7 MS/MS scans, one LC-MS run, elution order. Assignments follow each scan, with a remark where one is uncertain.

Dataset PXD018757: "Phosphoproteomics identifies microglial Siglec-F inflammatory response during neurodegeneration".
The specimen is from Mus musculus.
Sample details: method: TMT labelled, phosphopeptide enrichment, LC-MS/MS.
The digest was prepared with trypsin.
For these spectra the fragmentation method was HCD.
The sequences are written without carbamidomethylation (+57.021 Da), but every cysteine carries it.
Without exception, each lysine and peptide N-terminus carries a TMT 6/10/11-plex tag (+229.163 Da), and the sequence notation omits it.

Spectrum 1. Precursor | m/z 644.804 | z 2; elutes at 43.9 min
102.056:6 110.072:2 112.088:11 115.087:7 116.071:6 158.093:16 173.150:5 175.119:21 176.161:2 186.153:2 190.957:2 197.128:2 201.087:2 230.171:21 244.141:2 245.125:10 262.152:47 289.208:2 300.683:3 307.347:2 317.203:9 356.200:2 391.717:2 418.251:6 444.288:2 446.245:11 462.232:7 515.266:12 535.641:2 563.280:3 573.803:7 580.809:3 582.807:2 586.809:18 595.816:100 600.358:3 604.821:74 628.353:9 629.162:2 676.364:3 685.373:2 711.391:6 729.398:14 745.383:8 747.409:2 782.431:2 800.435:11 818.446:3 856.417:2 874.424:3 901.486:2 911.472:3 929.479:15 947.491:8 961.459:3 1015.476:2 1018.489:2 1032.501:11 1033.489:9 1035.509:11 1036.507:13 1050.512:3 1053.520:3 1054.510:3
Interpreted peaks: 175.119 y1, 262.152 y2, 462.232 y4, 563.280 y5, 676.364 y6, 317.203 b1, 446.245 b2, 158.093 y1-NH3, 244.141 y2-H2O, 245.125 y2-NH3, 745.383 y7-H3PO4, 874.424 y8-H3PO4, 515.266 b3-H3PO4, 628.353 b4-H3PO4, 729.398 b5-H3PO4, 800.435 b6-H3PO4, 929.479 b7-H3PO4, 289.208 a1, 418.251 a2, 595.816 precursor-H3PO4^2+, 201.087 int AE, 102.056 E immonium, 112.088 R-NH3 immonium, 230.171 intact tag
Best hit: SES[Phospho]LTAESR - 0.99
Calculated monoisotopic mass: 1287.5911 Da; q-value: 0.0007; Organism: Mus musculus; Precursor neutral mass: 1287.593 Da

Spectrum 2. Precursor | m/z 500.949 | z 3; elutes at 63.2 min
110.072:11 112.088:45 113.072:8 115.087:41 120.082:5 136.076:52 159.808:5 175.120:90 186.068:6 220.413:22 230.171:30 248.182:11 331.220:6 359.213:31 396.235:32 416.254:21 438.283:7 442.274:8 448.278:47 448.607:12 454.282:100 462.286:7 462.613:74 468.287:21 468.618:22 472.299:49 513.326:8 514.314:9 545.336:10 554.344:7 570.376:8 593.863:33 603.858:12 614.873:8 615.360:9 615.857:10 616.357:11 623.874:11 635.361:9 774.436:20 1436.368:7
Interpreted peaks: 175.120 y1, 331.220 y2, 359.213 b1, 472.299 b2, 635.361 b3, 396.235 b4^2+, 513.326 y4-H3PO4, 774.436 b4-NH3, 614.873 b8-H3PO4^2+, 468.287 precursor-H3PO4^3+, 112.088 R-NH3 immonium, 136.076 Y immonium, 230.171 intact tag, 468.618 precursor-H3PO4^3+ isotope
Best hit: ELYRVS[Phospho]LRR - 0.99
Calculated monoisotopic mass: 1499.8177 Da; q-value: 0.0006; Organism: Mus musculus; Precursor neutral mass: 1499.825 Da

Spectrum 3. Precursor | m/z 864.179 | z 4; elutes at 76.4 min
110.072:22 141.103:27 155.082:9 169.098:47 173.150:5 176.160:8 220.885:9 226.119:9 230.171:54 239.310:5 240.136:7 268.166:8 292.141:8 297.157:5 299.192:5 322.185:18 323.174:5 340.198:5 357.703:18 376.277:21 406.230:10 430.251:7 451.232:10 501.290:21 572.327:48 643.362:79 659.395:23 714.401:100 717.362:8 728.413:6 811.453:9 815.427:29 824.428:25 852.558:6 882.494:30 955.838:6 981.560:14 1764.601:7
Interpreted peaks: 376.277 y1, 659.395 y4, 430.251 b2, 501.290 b3, 572.327 b4, 643.362 b5, 714.401 b6, 811.453 b7, 882.494 b8, 981.560 b9, 728.413 y5-H3PO4, 141.103 int AP-CO, 155.082 int PG, 169.098 int AP, 226.119 int QP, 240.136 int AAP, 268.166 int PAV, 292.141 int PGH, 297.157 int PAQ, 323.174 int APGP, 451.232 int PGPAQ, 110.072 H immonium, 230.171 intact tag
Best hit: AEAAAAPAVAPGPAQPGHVS[Phospho]PTPATTS[Phospho]PGEK - 0.40 / AEAAAAPAVAPGPAQPGHVSPT[Phospho]PATTS[Phospho]PGEK - 0.30 / AEAAAAPAVAPGPAQPGHVSPTPATT[Phospho]S[Phospho]PGEK - 0.10 / AEAAAAPAVAPGPAQPGHVSPTPAT[Phospho]TS[Phospho]PGEK - 0.05
Organism: Mus musculus; Precursor neutral mass: 3452.687 Da

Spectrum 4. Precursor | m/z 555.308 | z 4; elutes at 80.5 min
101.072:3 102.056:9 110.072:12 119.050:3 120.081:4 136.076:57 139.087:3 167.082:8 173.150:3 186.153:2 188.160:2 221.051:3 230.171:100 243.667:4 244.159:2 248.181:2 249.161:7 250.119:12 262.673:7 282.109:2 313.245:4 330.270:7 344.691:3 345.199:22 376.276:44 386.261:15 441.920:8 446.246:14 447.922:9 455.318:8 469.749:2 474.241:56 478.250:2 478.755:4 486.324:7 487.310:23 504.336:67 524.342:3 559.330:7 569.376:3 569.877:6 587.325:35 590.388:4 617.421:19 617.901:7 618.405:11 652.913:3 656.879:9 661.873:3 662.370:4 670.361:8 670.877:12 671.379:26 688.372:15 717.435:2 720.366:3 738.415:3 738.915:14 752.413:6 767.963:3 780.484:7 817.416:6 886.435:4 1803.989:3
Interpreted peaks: 376.276 y1, 504.336 y2, 617.421 y3, 780.484 y4, 569.376 y5^2+, 617.901 y6^2+, 345.199 b1, 474.241 b2, 587.325 b3, 688.372 b4, 817.416 b5, 486.324 y2-H2O, 487.310 y2-NH3, 244.159 y2-NH3^2+, 670.361 b4-H2O, 886.435 b6-H3PO4, 670.877 b8-H3PO4^2+, 752.413 b9-H3PO4^2+, 446.246 a2, 559.330 a3, 455.318 int PK, 101.072 Q immonium, 102.056 E immonium, 136.076 Y immonium, 230.171 intact tag
Best hit: DELTES[Phospho]PKYIQK - 0.99
Calculated monoisotopic mass: 2217.1903 Da; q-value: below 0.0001; Organism: Mus musculus; Precursor neutral mass: 2217.203 Da

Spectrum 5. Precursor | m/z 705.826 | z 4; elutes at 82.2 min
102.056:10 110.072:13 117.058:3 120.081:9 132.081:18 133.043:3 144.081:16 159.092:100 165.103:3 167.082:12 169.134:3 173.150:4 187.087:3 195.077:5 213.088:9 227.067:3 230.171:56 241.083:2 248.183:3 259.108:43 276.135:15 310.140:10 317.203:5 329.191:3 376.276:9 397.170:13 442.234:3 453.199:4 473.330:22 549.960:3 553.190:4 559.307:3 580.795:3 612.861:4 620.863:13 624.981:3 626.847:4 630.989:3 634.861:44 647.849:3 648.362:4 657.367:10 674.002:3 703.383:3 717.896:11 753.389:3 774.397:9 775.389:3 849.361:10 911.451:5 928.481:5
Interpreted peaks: 276.135 y2, 317.203 b1, 559.307 b3, 774.397 b5, 911.451 b6, 634.861 b7^2+, 624.981 b12^3+, 717.896 b9-H3PO4^2+, 102.056 E immonium, 110.072 H immonium, 159.092 W immonium, 230.171 intact tag
Best hit: SNQTNHKPS[Phospho]PDQDEEEGIWA - 0.90
Calculated monoisotopic mass: 2819.2805 Da; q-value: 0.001; Precursor neutral mass: 2819.275 Da

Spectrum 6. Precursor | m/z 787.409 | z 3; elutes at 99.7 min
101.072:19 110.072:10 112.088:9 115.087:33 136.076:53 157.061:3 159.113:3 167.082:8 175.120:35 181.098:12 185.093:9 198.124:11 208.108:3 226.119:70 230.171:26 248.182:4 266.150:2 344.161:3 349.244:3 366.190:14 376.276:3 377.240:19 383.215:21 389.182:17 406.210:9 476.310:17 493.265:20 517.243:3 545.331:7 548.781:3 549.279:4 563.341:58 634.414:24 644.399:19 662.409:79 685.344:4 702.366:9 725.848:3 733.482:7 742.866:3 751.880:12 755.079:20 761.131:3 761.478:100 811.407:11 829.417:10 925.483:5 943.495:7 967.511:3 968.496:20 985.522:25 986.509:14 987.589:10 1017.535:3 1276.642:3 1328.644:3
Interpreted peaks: 175.120 y1, 377.240 b1, 476.310 b2, 563.341 b3, 662.409 b4, 761.478 b5, 702.366 y7-H3PO4, 985.522 y10-H3PO4, 493.265 y10-H3PO4^2+, 1276.642 y12-H3PO4, 943.495 y18-H3PO4^2+, 545.331 b3-H2O, 644.399 b4-H2O, 349.244 a1, 634.414 a4, 733.482 a5, 167.082 int PS-H2O, 185.093 int PS, 198.124 int PQ-CO, 226.119 int PQ, 389.182 int PQY, 517.243 int PQYQ, 101.072 Q immonium, 112.088 R-NH3 immonium, 136.076 Y immonium, 230.171 intact tag
Best hit: FVSVVPQYQPSVSS[Phospho]AGSRR - 0.35 / FVSVVPQYQPSVSSAGS[Phospho]RR - 0.30 / FVSVVPQYQPSVS[Phospho]SAGSRR - 0.25 / FVSVVPQYQPS[Phospho]VSSAGSRR - 0.05
Organism: Mus musculus; Precursor neutral mass: 2359.205 Da

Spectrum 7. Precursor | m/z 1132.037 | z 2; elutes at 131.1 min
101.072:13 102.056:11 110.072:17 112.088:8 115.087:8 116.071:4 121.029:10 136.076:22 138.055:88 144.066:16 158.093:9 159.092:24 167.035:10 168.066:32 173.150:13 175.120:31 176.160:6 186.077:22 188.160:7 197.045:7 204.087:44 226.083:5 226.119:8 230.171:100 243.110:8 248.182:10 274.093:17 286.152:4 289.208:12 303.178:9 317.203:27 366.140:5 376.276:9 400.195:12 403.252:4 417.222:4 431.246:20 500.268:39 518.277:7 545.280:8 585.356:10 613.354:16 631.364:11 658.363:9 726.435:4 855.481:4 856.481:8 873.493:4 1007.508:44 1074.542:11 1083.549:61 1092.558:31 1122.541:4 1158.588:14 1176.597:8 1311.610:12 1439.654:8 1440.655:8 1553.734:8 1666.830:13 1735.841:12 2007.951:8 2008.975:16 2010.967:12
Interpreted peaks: 175.120 y1, 303.178 y2, 417.222 y3, 545.280 y4, 658.363 y5, 1007.508 y7, 1122.541 y8, 317.203 b1, 431.246 b2, 518.277 b3, 631.364 b4, 873.493 b6, 158.093 y1-NH3, 286.152 y2-NH3, 400.195 y3-NH3, 500.268 b3-H2O, 613.354 b4-H2O, 726.435 b5-H2O, 855.481 b6-H2O, 1158.588 b9-H3PO4, 289.208 a1, 403.252 a2, 101.072 Q immonium, 102.056 E immonium, 112.088 R-NH3 immonium, 136.076 Y immonium, 159.092 W immonium, 230.171 intact tag
Best hit: SNSLLES[Phospho]TDYWLQNQR - 0.55 / SNSLLEST[Phospho]DYWLQNQR - 0.30 / SNS[Phospho]LLESTDYWLQNQR - 0.15
Organism: Mus musculus; Precursor neutral mass: 2262.059 Da